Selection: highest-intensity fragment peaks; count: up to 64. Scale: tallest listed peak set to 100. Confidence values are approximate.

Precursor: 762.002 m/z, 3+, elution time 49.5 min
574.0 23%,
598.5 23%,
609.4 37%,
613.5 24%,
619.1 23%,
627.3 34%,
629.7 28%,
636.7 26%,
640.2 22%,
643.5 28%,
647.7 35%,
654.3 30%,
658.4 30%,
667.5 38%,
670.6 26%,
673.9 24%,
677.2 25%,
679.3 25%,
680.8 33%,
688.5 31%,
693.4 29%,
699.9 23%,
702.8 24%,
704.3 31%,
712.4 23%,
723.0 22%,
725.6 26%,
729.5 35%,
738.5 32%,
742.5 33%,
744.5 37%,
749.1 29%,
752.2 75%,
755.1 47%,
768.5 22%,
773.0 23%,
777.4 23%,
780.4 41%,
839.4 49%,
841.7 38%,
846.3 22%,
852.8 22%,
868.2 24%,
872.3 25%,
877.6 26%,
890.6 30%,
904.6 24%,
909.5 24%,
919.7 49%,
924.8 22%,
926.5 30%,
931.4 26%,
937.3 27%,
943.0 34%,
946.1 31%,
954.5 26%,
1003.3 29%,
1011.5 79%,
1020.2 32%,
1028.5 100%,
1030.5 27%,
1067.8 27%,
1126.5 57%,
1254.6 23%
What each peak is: y4 = 609.4; y5 +E = 738.5; y6 +T = 839.4; y7 +D = 954.5; y8 +G = 1011.5; y9 +D = 1126.5; y10 +Q = 1254.6; b6 = 693.4; b7 +S = 780.4; b9 +YS = 1030.5
Peptide: IAEHNQSYSQDGDTETFWR (very high, 99%)
PTMs: none
Elemental formula: C98H138N28O36
Calculated monoisotopic mass: 2282.9829 Da
Share of listed intensity explained: 20%
Order not shown by the fragments: I1-Q6, Y8-S9, T16-R19

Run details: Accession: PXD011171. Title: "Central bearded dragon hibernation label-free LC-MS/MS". Material from Pogona vitticeps was analysed. Digestion enzyme: trypsin. Instrument used: Orbitrap Fusion Lumos. Fragments were measured at unit resolution, so match them within 0.5 m/z.